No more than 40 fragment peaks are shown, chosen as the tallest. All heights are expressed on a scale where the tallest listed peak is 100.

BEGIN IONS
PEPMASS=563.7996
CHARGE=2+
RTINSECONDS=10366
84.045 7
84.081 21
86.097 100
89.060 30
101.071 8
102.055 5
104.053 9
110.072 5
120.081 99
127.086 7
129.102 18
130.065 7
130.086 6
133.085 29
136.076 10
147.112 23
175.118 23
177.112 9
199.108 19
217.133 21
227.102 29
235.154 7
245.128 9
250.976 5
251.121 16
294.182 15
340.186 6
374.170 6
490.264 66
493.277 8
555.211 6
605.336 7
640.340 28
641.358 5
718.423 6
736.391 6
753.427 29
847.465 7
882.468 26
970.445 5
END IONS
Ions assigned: y1 = 147.11, y2 = 294.18, y4 = 493.28, y5 = 640.34, y6 = 753.43, y7 = 882.47, y8 2+ = 490.26, b2 = 245.13, b3 = 374.17, y1-H2O = 129.10, y1-NH3 = 130.09, a2 = 217.13, int PE-CO = 199.11, int PE = 227.10, int PEL = 340.19, immonium E-H2O = 84.05, immonium K-NH3 = 84.08, immonium L/I = 86.10, immonium Q = 101.07, immonium E = 102.06, immonium F = 120.08
Peptide: FPELFAQFK
Match confidence: 99%
Modifications: none
Matched intensity: 73%
Protein: Paired amphipathic helix protein Sin3b (SIN3B, O75182)
Position in protein: 355-363
Organism: Homo sapiens
Precursor neutral mass: 1125.585 Da

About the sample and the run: Derived from Homo sapiens. Sample details: strain: K562; treatment: none (nuclear proteome); extract: nuclear extract, FASP digest; method: label-free, SAX fractionation; fraction: SAX pH 6. Cleaved with trypsin. How were the ions fragmented? By HCD.